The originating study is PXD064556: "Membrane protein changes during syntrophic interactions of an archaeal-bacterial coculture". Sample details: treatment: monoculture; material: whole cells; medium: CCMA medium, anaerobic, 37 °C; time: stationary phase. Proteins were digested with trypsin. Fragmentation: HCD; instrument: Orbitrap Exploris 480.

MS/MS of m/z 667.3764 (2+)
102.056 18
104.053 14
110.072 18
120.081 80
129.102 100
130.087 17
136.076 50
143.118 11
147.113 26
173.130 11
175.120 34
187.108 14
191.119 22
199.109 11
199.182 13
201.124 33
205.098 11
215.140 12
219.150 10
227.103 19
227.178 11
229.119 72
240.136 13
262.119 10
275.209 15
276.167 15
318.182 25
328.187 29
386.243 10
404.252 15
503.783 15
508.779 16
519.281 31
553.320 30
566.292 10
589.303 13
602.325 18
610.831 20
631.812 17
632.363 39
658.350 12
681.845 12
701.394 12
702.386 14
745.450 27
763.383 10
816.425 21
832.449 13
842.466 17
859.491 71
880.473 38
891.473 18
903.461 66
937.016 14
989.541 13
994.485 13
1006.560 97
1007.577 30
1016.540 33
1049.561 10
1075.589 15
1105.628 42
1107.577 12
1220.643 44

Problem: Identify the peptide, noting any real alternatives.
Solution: IDVFNLIDEKK
Match confidence: very high

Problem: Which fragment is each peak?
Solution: imm(E) = 102.056, imm(F) = 120.081, y1-H2O+ = 129.102, y1-NH3+ = 130.087, y1+ = 147.113, int LI-CO = 199.182, a2+ = 201.124, int LI = 227.178, b2+ = 229.119, int FN = 262.119, y2+ = 275.209, b3+ = 328.187, y3-H2O+ = 386.243, y3+ = 404.252, y8++ = 503.783, y4+ = 519.281, y9++ = 553.320, b5+ = 589.303, y10++ = 610.831, y5+ = 632.363, b6+ = 702.386, y6+ = 745.450, y7-NH3+ = 842.466, y7+ = 859.491, y8-NH3+ = 989.541, y8+ = 1006.560, y9+ = 1105.628